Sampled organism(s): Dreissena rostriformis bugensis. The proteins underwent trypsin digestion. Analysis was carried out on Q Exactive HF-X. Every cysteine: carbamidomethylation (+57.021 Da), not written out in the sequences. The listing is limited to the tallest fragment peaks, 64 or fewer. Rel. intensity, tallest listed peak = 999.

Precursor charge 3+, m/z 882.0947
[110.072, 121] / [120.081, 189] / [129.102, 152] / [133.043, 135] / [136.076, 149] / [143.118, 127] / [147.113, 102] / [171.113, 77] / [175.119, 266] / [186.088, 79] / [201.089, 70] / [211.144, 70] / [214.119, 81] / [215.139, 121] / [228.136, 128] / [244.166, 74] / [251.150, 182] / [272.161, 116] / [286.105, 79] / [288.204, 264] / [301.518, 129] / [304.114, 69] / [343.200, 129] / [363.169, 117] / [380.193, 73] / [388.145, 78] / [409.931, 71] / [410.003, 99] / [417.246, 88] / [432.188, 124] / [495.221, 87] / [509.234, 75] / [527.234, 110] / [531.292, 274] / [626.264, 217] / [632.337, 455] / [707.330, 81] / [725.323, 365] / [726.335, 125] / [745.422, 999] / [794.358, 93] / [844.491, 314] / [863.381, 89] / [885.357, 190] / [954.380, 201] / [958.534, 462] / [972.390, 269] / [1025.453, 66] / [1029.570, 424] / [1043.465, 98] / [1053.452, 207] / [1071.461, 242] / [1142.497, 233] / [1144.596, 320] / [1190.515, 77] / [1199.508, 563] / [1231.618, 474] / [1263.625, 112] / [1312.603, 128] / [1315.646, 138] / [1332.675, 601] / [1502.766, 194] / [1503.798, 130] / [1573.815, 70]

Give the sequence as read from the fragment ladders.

The precursor at m/z 882.0947 with charge 3+ has a neutral mass of 2643.262 Da.

y series read C-terminus first; origin at water plus a proton (19.018):
y1 175.119: +156.101 = R
y2 288.204: +113.085 = L/I
y3 417.246: +129.042 = E
y4 531.292: +114.046 = N
y5 632.337: +101.045 = T
y6 745.422: +113.085 = L/I
y7 844.491: +99.069 = V
y8 958.534: +114.043 = N
y9 1029.570: +71.036 = A
y10 1144.596: +115.026 = D
y11 1231.618: +87.022 = S
y12 1332.675: +101.057 = T
y(n) 1573.815: +241.140 = a mass that would fit L/I + Q
End of the y ladder to MH+: 1070.45 = residues left unassigned

Beginning at a proton (1.007), read the b ions from the N-terminus:
b2 251.150: +250.143 = a mass that would fit H + L/I
b3 380.193: +129.043 = E
b4 495.221: +115.028 = D
b5 626.264: +131.043 = M
b6 725.323: +99.059 = V
b7 885.357: +160.034 = C(+57.02)
b8 972.390: +87.033 = S
b9 1071.461: +99.071 = V
b10 1142.497: +71.036 = A
b12 1312.603: +170.106 = a mass that would fit A + V, or G + L/I

Together the steps give {250.143}EDMVCSVA{170.106}TSDANVLTNELR, with each open stretch written as its mass. L is written for L/I.

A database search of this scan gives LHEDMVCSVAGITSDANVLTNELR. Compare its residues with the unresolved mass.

The gap of 250.143 is LH, calculated 250.143.
The gap of 170.106 is GI, calculated 170.106.
Its calculated mass is 2643.263 Da, and the precursor gives 2643.262.

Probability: 99%
Identified fragments: {"175.119": "y1 +R", "288.204": "y2 +L", "417.246": "y3 +E", "531.292": "y4 +N", "632.337": "y5 +T", "745.422": "y6 +L", "844.491": "y7 +V", "958.534": "y8 +N", "1029.570": "y9 +A", "1144.596": "y10 +D", "1231.618": "y11 +S", "1332.675": "y12 +T", "1573.815": "y15 +AGI", "251.150": "b2 +LH", "380.193": "b3 +E", "495.221": "b4 +D", "626.264": "b5 +M", "725.323": "b6 +V", "363.169": "b6²⁺", "885.357": "b7 +C", "972.390": "b8 +S", "1071.461": "b9 +V", "1142.497": "b10 +A", "1312.603": "b12 +GI", "707.330": "b13²⁺ +T", "1315.646": "y12-NH3", "954.380": "b8-H2O", "1053.452": "b9-H2O", "527.234": "b9-H2O²⁺", "1043.465": "a9", "143.118": "int(VA-CO)", "171.113": "int(VA)", "186.088": "int(AN)", "214.119": "int(NV)", "215.139": "int(IT)", "228.136": "int(VAG)", "272.161": "int(GIT)", "286.105": "int(TSD-H2O)", "304.114": "int(TSD)", "343.200": "int(AGIT)", "388.145": "int(SDAN)", "110.072": "imm(H)", "133.043": "imm(C(cam))"}